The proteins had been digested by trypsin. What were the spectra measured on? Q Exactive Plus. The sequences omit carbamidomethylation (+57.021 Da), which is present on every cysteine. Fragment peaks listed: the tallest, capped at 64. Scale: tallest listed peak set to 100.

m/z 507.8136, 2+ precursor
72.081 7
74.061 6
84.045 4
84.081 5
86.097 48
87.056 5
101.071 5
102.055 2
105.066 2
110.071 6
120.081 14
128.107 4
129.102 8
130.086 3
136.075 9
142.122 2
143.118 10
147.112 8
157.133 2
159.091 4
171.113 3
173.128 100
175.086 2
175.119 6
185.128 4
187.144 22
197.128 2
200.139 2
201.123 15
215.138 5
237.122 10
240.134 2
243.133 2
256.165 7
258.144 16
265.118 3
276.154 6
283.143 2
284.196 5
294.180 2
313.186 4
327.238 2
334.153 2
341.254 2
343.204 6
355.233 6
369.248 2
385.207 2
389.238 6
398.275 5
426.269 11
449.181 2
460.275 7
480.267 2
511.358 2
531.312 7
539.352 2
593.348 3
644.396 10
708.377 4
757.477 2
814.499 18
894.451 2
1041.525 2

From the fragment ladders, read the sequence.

Taking the precursor at m/z 507.8136 with its charge of 2+, we get a neutral mass of 1013.613 Da.

y fragments, read from the C-terminus, starting with one water and one proton (19.018):
y1 147.112: +128.094 = K
y2 276.154: +129.042 = E
y3 389.238: +113.084 = L/I
y4 460.275: +71.037 = A
y5 531.312: +71.037 = A
y6 644.396: +113.084 = L/I
y7 757.477: +113.081 = L/I
y8 814.499: +57.022 = G
What is left from the last y ion to MH+: 200.12 = tentatively L/I + S, or T + V, order unknown

b ions: N-terminus first, starting mass one proton (1.007):
b2 201.123: +200.116 = tentatively L/I + S, or T + V, order unknown
b3 258.144: +57.021 = G

Sequence with mass gaps: {200.116}GLLAALEK. L stands for leucine or isoleucine, which have the same mass.

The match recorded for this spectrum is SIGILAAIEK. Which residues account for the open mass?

The gap of 200.116 is SI, calculated 200.116.
Its calculated mass is 1013.612 Da, and the precursor gives 1013.613.

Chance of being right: 0.99
What each peak is: 84.045: immonium E-H2O, 84.081: immonium K-NH3, 86.097: immonium L/I, 102.055: immonium E, 129.102: y1-H2O, 130.086: y1-NH3, 143.118: IG-CO internal, 147.112: y1, 157.133: LA-CO internal, 171.113: IG internal, 173.128: a2, 185.128: LA internal, 201.123: b2, 240.134: b3-H2O, 243.133: IE internal, 256.165: LAA internal, 258.144: b3, 276.154: y2, 284.196: IGI internal, 355.233: GILA internal, 369.248: ILAA internal, 385.207: AAIE internal, 389.238: y3, 460.275: y4, 531.312: y5, 644.396: y6, 757.477: y7, 814.499: y8
Another precursor seems to contribute: TLTYFWDLHPAR (3+, m/z 507.26): 175.119: y1, 215.138: b2, 480.267: y4, 593.348: y5, 708.377: y6, 894.451: y7, 1041.525: y8